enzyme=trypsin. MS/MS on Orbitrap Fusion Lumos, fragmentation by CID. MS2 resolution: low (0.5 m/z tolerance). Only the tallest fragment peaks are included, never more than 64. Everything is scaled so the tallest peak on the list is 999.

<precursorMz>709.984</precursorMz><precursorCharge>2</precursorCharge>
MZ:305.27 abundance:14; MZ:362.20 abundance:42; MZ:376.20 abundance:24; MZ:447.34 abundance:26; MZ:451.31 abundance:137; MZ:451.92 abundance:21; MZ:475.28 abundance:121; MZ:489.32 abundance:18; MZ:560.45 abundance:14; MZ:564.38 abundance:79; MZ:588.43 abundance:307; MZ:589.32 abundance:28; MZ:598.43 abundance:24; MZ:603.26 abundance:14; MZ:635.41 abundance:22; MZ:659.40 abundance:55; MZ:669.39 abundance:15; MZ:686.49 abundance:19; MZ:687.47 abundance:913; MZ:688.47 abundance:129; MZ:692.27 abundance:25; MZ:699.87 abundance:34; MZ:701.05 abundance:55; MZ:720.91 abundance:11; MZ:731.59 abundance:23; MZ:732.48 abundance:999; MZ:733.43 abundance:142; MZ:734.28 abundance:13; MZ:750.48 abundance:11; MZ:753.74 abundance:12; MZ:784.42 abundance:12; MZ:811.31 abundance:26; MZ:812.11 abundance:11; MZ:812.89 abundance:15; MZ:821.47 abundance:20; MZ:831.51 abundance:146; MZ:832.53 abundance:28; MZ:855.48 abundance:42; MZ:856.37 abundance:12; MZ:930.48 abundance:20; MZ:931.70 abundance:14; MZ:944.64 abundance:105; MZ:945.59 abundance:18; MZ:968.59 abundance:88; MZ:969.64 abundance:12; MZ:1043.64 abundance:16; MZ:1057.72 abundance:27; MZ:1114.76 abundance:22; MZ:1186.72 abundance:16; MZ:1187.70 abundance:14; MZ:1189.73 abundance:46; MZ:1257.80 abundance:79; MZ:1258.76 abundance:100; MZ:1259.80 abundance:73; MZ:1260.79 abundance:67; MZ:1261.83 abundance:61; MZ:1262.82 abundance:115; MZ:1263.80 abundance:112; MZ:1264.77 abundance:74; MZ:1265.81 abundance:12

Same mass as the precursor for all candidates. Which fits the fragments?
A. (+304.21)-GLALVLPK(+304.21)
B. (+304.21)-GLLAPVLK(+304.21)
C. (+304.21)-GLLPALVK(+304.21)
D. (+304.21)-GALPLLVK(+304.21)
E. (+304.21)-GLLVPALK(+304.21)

E, that is, (+304.21)-GLLVPALK(+304.21).

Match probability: 0.99
Explained peaks: {"y1": 451.31, "y2": 564.38, "y3": 635.41, "y4": 732.48, "y5": 831.51, "y6": 944.64, "y7": 1057.72, "b1": 362.20, "b2": 475.28, "b3": 588.43, "b4": 687.47, "b6": 855.48, "b7": 968.59, "a2": 447.34, "a4": 659.40, "prec-H2O++": 701.05, "b3 isotope": 589.32, "b4 isotope": 688.47, "y4 isotope": 733.43, "y5 isotope": 832.53, "b6 isotope": 856.37, "y6 isotope": 945.59, "b7 isotope": 969.64}